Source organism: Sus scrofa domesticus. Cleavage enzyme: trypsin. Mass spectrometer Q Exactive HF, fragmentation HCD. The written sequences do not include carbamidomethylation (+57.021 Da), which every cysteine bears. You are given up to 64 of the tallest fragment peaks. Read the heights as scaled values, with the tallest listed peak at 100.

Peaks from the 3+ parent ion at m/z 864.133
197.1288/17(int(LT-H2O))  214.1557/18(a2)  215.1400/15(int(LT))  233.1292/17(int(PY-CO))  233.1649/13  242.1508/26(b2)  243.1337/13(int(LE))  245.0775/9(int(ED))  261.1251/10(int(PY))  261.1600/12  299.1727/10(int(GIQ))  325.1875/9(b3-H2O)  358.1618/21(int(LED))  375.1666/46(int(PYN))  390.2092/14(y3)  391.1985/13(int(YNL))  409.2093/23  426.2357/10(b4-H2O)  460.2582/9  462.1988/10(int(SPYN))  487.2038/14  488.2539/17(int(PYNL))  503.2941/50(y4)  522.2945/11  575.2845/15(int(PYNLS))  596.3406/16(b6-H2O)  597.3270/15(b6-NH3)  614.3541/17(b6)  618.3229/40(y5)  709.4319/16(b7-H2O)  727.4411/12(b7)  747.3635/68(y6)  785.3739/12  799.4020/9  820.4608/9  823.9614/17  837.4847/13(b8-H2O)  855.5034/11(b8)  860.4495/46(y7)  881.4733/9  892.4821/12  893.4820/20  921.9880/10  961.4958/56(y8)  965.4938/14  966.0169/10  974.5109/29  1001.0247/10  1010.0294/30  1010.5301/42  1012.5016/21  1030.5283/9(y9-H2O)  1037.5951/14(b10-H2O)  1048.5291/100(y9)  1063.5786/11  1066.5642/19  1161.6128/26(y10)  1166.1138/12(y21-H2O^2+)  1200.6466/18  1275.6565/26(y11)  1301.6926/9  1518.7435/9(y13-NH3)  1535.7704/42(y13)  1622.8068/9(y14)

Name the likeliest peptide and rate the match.
QLTTLGIQLSPYNLSTLEDLNTR
Assignment confidence: 0.99

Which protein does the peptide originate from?
Dystrophin (DMD, Q5GN48), residues 2990 to 3012; the same sequence is also encoded elsewhere (other genes: 4).

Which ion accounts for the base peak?
The m/z 1048.5291 peak is y9, meaning the last 9 residues (STLEDLNTR), charge 1+.